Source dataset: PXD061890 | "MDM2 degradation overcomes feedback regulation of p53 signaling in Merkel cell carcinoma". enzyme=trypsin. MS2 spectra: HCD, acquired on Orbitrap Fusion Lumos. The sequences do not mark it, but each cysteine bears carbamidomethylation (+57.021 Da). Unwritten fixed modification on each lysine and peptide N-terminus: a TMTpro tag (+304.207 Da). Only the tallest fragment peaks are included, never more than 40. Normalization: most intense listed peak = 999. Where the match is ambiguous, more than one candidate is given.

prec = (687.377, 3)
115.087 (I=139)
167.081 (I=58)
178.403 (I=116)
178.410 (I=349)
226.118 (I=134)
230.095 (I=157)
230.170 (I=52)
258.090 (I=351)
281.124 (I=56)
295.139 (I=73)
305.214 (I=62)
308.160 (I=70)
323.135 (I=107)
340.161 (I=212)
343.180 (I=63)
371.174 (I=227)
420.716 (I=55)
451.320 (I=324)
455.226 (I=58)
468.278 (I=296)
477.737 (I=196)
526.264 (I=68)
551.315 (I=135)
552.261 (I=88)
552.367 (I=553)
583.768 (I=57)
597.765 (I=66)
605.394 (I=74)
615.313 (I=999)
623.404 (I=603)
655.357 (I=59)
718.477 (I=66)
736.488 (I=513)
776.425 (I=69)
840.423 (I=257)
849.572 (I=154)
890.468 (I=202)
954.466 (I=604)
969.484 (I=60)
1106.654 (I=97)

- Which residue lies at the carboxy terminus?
  The residue is lysine (K).

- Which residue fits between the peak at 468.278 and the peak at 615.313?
  Here the gap is 147.035, a match for methionine (M) with oxidation with its residue mass of 147.035.

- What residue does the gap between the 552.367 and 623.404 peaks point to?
  The spacing comes out at 71.037. That corresponds to alanine (A), residue mass 71.037.

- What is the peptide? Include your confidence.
  YM[+15.9949]PQNPCIIATK
Confidence: 0.99
Other contenders: none in contention

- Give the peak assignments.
  226.118 → int(PQ)
230.095 → int(PC-CO)
258.090 → int(PC)
305.214 → tag ion
340.161 → int(PQN)
371.174 → int(PCI)
451.320 → y_1
468.278 → b_1
551.315 → b_2-CH4SO
552.367 → y_2
605.394 → y_3-H2O
615.313 → b_2
623.404 → y_3
718.477 → y_4-H2O
736.488 → y_4
776.425 → b_4-CH4SO
840.423 → b_4
849.572 → y_5
890.468 → b_5-CH4SO
954.466 → b_5
1106.654 → y_7

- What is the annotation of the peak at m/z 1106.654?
  m/z 1106.654 corresponds to y_7, i.e. the last 7 residues (PCIIATK), charge 1+.